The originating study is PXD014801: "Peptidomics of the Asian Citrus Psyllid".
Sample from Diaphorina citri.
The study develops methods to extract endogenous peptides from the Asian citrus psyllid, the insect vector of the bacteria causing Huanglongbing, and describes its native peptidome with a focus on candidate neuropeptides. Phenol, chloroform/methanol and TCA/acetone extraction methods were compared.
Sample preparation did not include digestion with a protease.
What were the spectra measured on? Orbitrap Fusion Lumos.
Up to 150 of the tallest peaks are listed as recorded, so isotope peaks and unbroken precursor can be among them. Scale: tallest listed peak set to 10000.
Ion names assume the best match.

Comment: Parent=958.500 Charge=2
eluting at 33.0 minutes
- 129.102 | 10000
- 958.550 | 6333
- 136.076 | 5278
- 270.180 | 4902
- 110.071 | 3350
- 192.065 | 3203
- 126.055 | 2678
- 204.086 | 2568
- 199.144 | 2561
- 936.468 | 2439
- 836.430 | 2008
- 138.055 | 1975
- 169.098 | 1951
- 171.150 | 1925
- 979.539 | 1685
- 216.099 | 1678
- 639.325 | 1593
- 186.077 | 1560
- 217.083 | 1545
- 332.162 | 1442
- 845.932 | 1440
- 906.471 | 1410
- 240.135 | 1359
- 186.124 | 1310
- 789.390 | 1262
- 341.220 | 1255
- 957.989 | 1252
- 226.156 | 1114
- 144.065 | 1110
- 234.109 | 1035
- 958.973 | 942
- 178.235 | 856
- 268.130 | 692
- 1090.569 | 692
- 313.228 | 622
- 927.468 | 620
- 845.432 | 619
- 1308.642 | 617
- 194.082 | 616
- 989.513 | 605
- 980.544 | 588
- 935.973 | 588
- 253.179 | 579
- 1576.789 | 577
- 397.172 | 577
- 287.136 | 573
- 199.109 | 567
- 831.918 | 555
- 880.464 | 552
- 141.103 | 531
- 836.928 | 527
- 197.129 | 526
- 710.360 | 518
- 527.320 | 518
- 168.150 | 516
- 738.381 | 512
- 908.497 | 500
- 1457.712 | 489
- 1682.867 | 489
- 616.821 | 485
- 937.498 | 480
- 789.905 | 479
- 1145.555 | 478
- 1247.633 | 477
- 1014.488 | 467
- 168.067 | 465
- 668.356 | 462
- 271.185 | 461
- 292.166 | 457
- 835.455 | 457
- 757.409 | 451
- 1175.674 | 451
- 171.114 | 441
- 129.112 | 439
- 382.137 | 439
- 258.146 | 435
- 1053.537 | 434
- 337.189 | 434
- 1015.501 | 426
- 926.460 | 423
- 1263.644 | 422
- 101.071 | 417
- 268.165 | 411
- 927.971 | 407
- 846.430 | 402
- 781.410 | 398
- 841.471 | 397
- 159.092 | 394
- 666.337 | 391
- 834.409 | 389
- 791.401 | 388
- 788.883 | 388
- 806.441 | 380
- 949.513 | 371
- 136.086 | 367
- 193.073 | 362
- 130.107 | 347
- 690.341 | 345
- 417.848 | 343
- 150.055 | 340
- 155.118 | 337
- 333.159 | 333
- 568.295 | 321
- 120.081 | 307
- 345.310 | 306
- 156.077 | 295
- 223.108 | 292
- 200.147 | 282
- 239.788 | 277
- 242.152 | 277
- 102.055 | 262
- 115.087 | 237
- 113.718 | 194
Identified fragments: Y immonium = 136.076, b3 = 270.180, H immonium = 110.071, b2 = 199.144, a2 = 171.150, b10 = 979.539, y2-H2O = 216.099, internal-PAVYHA = 639.325, y2-NH3 = 217.083, internal-AAP = 240.135, b4 = 341.220, y2 = 234.109, y12 = 1308.642, b10 13C = 980.544, y3-H2O = 287.136, b9 = 908.497, b17 = 1682.867, y11 = 1145.555, b3 13C = 271.185, b12 = 1175.674, internal-PAV = 268.165, b16^2+ = 806.441, precursor-H2O^2+ = 949.513, b2 13C = 200.147, internal-VAA = 242.152, y1-H2O = 102.055
Putative IDs: {"VVAAPAVYHAPVATTYANT": 0.99}
Molecular formula: C88H134N22O26
Matched intensity: 31%
Bonds covered: 10 of 18
From protein: Cuticle protein 12.5-like (LOC103511709, A0A1S3D5E8)
Position in protein: 76-94
Organism: Diaphorina citri
Order taken from the database: P5-V7, P11-V12, A13-Y16, N18-T19